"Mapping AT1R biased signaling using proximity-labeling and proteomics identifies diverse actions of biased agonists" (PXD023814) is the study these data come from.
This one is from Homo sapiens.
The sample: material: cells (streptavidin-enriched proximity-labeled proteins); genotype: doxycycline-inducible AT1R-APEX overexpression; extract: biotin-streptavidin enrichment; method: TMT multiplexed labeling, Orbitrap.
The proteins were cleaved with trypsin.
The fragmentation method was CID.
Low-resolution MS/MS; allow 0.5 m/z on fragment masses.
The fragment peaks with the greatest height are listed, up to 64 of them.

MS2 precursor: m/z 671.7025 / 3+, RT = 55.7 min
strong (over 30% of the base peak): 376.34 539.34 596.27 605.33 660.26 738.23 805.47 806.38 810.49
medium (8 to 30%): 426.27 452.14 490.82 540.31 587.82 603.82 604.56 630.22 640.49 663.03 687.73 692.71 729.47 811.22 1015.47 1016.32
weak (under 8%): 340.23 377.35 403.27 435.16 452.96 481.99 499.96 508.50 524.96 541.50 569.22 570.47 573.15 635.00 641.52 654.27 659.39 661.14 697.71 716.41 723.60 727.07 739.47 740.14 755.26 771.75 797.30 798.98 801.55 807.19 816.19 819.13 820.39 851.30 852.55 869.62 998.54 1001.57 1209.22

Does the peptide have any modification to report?
Yes, it bears a TMT 6/10/11-plex tag on the N-terminus and a TMT 6/10/11-plex tag on K13.

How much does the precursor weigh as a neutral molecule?
Taking the proton mass 1.00728 off the m/z and then multiplying by 3 gives 2012.086 Da.

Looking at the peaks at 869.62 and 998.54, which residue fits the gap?
The spacing of 128.92 matches glutamate (E), whose residue mass is 129.04.

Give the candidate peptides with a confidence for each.
[TMT6plex]-AYDLLPIENDTYK[TMT6plex] - 99%

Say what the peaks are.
{"y1": 376.34, "y2": 539.34, "y3": 640.49, "y5": 869.62, "y6": 998.54, "b5": 805.47, "b6++": 452.14, "b7": 1015.47, "b7++": 508.50, "b9++": 630.22, "b10++": 687.73, "b11++": 738.23, "y5-NH3": 852.55, "y6-H2O++": 490.82, "b12-H2O++": 810.49, "y1 M+1": 377.35, "y2 M+1": 540.31, "b5 M+1": 806.38}

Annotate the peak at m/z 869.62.
The ion y5 accounts for m/z 869.62: the last 5 residues (NDTYK), charge 1+.

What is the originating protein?
Syntaxin-binding protein 3 (STXBP3, O00186), residues 258 to 270.